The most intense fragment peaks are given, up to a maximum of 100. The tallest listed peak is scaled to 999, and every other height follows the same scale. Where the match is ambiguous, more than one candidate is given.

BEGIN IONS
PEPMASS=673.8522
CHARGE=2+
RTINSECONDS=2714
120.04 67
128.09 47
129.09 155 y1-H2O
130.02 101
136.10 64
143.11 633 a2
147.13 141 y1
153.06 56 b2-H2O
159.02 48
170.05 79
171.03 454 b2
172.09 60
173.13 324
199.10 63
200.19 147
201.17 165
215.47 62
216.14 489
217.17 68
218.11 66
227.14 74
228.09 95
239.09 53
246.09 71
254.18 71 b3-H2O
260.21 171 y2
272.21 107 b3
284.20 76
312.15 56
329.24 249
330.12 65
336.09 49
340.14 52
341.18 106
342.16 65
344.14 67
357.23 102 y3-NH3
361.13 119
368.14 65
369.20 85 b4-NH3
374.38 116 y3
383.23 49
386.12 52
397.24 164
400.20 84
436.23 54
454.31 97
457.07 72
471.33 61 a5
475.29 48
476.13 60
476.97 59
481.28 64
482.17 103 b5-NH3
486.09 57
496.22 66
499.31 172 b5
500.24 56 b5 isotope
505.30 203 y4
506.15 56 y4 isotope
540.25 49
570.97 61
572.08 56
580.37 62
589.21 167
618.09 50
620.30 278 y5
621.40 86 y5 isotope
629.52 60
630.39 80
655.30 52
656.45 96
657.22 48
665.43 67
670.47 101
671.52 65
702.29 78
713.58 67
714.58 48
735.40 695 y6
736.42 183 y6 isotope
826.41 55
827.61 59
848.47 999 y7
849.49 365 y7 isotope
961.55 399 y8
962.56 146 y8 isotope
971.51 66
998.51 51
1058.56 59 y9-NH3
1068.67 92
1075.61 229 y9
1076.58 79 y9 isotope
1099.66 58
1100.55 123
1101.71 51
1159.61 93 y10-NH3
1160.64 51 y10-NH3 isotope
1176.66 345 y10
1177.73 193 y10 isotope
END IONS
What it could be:
- AVTNLLDDMNIK [99%]
Modifications: none
Elemental formula: C57H99N15O20S
Precursor error: -1.0 ppm
Cleavages seen: 10 of 11
Organism: Ruminiclostridium cellulolyticum
Neutral mass: 1345.690 Da
Order not shown by the fragments: A1-V2

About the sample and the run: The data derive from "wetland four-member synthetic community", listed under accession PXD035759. Cell pellets lysed in SDS/DTT buffer at 60 °C, TCA/acetone precipitation, filter-aided sample preparation with Trypsin/LysC digestion; 2D-LC-MS/MS, label-free, on an Orbitrap instrument. Conditions of this sample: organism: Ruminiclostridium cellulolyticum + Desulfovibrio vulgaris + Methanospirillum hungatei + Methanosaeta concilii; strain: H10 + Hildenborough + JF-1 + GP6; material: cells (quad-culture cell pellet); medium: modified VM medium with 10 g/L cellulose. The enzyme used for digestion was trypsin. Spectra were acquired by HCD fragmentation; the instrument was LTQ Orbitrap Elite. Fragment masses are of low resolution, good to about 0.5 m/z.